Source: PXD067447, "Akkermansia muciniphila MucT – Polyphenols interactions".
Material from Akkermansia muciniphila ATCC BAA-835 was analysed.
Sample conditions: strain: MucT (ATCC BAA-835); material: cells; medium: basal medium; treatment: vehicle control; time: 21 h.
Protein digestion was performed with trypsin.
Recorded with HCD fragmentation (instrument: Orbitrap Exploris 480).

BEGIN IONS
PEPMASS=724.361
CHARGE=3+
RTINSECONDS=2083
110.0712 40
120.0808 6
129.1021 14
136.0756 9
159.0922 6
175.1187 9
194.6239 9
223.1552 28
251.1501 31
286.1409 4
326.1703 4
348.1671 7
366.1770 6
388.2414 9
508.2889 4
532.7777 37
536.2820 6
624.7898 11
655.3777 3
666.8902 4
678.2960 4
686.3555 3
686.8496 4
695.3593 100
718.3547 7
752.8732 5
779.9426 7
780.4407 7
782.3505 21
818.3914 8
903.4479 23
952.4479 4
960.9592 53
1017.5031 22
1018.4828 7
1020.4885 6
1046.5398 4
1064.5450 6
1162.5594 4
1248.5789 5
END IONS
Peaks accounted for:
m/z 175.1187: y1
m/z 388.2414: y3
m/z 194.6239: y3++
m/z 1064.5450: y9
m/z 532.7777: y9++
m/z 695.3593: y12++
m/z 752.8732: y13++
m/z 818.3914: y14++
m/z 903.4479: y16++
m/z 960.9592: y17++
m/z 1017.5031: y18++
m/z 251.1501: b2
m/z 366.1770: b3
m/z 536.2820: b5
m/z 782.3505: b7
m/z 1046.5398: y9-H2O
m/z 686.3555: y12-H2O++
m/z 686.8496: y12-NH3++
m/z 952.4479: y17-NH3++
m/z 348.1671: b3-H2O
m/z 223.1552: a2
m/z 508.2889: a5
m/z 718.3547: precursor-H2O+++
m/z 286.1409: int(LDG)
m/z 326.1703: int(DPL)
m/z 110.0712: imm. H
m/z 136.0756: imm. Y
Ranked matches: {"HLDGLMDPLDGYVEIDGRR": "99%"}
Modifications: none
Share of listed intensity explained: 84%
Backbone bonds with an ion: 9 of 18
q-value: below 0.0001
Protein's organism: Akkermansia muciniphila
Measured neutral mass: 2170.061 Da
Residues the ladder does not order: G4-L5, P8-D10, G11-D16, G17-R18